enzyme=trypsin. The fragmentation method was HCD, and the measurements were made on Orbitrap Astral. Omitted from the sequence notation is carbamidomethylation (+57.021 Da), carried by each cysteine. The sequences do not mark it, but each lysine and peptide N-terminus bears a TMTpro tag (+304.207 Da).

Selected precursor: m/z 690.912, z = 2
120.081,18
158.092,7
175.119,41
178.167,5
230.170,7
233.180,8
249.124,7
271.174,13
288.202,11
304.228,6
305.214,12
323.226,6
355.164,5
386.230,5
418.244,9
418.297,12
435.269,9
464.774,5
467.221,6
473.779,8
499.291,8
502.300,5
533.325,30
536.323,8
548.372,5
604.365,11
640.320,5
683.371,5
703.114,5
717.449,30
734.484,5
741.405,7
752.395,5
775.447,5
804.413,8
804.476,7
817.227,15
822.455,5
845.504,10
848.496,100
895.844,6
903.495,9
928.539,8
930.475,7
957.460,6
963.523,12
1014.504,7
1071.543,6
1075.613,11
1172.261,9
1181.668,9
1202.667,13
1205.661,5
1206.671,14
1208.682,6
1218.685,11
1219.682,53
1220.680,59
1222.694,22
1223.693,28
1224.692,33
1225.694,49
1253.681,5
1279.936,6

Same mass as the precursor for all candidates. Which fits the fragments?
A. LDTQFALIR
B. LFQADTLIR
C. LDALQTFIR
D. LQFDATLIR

C. For the b and y ions, the match counts are 6 for A, 4 for B, 11 for C and 5 for D.

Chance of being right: 99%
Labelled peaks:
y7	848.496
y1	175.119
b2	533.325
b4	717.449
imm. F	120.081
y2-NH3	271.174
y8	963.523
cleaved tag	305.214
b1	418.297
y2	288.202
b3	604.365
b7-H2O	1075.613
b5	845.504
y3-NH3	418.244
y3	435.269
b6-H2O	928.539
y4	536.323
y1-NH3	158.092